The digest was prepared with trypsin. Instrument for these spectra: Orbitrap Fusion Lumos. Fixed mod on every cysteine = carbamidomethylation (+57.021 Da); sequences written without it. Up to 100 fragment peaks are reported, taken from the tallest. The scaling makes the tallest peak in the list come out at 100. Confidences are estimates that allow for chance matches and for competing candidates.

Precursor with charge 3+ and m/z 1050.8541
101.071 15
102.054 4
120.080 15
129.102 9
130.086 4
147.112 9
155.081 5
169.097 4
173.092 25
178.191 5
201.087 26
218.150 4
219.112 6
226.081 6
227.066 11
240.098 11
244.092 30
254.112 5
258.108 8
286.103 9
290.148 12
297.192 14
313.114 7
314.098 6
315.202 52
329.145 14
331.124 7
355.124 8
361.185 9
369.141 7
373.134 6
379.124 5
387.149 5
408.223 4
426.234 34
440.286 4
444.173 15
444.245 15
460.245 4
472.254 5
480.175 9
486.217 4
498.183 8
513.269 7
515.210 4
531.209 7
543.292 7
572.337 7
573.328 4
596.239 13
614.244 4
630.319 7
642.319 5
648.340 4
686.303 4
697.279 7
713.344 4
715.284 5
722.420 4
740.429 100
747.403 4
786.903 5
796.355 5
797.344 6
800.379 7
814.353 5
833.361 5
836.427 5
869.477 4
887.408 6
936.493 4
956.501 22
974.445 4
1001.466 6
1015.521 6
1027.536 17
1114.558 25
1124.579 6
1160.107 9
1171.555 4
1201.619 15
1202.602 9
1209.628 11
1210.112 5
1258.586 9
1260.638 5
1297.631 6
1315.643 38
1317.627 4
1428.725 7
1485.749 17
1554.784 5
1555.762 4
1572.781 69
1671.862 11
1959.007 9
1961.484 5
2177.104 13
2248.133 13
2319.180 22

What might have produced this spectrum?
#1 AEQDSTTVAAFASSLVSGLNSSASEPAKEPAK: 99%

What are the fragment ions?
{"147.112": "y1", "218.150": "y2", "315.202": "y3", "444.245": "y4", "572.337": "y5", "740.429": "y7", "869.477": "y8", "956.501": "y9", "1027.536": "y10", "1114.558": "y11", "1201.619": "y12", "1315.643": "y13", "1428.725": "y14", "1485.749": "y15", "1572.781": "y16", "786.903": "y16^2+", "1671.862": "y17", "836.427": "y17^2+", "936.493": "y19^2+", "1959.007": "y20", "1015.521": "y21^2+", "2177.104": "y22", "2248.133": "y23", "1124.579": "y23^2+", "2319.180": "y24", "1160.107": "y24^2+", "1209.628": "y25^2+", "201.087": "b2", "329.145": "b3", "444.173": "b4", "531.209": "b5", "974.445": "b10", "129.102": "y1-H2O", "130.086": "y1-NH3", "297.192": "y3-H2O", "426.234": "y4-H2O", "722.420": "y7-H2O", "1297.631": "y13-H2O", "1554.784": "y16-H2O", "1555.762": "y16-NH3", "614.244": "b6-H2O", "715.284": "b7-H2O", "814.353": "b8-H2O", "173.092": "a2", "169.097": "internal PA", "219.112": "internal AF", "240.098": "internal EQ-H2O", "244.092": "internal QD", "258.108": "internal EQ", "290.148": "internal AAF", "313.114": "internal QDS-H2O", "331.124": "internal QDS", "355.124": "internal EQD-H2O", "361.185": "internal AAFA", "373.134": "internal EQD", "101.071": "imm Q", "102.054": "imm E", "120.080": "imm F"}

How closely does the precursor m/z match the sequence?
Theoretical m/z 1050.8528; mass error +1.3 ppm.

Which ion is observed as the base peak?
m/z 740.429 = y7; the last 7 residues (PAKEPAK), charge 1+.

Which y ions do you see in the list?
y1, y2, y3, y4, y5, y7, y8, y9, y10, y11, y12, y13, y14, y15, y16, y17, y19, y20, y21, y22, y23, y24 and y25.

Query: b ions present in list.
b2, b3, b4, b5 and b10.